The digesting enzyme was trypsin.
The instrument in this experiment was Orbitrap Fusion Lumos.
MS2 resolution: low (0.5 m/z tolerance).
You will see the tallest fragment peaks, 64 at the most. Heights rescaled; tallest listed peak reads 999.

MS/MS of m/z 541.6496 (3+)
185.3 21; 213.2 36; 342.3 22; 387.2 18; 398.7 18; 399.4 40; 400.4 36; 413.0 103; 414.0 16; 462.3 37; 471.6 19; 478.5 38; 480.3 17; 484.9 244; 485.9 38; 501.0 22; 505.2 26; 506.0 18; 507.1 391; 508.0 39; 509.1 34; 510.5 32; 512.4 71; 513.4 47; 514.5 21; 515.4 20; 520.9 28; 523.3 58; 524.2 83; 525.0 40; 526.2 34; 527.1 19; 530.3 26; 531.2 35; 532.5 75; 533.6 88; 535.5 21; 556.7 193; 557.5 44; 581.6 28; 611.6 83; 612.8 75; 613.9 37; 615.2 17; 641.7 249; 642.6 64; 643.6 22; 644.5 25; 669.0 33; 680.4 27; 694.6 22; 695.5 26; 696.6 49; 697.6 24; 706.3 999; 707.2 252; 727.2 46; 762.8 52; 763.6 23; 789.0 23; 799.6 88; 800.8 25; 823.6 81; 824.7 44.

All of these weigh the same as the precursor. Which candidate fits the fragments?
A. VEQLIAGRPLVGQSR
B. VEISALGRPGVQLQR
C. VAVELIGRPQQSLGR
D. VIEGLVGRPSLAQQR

Option D: VIEGLVGRPSLAQQR. Looking at matched b and y ions, we get 4 for A, 9 for B, 9 for C and 18 for D.

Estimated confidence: 0.99
Fragment matches: y7 799.6, y8++ 478.5, y9++ 507.1, y10++ 556.7, y12++ 641.7, y13++ 706.3, y14++ 762.8, b2 213.2, b3 342.3, b4 399.4, b5 512.4, b6 611.6, b8++ 413.0, a2 185.3, y7 13C 800.8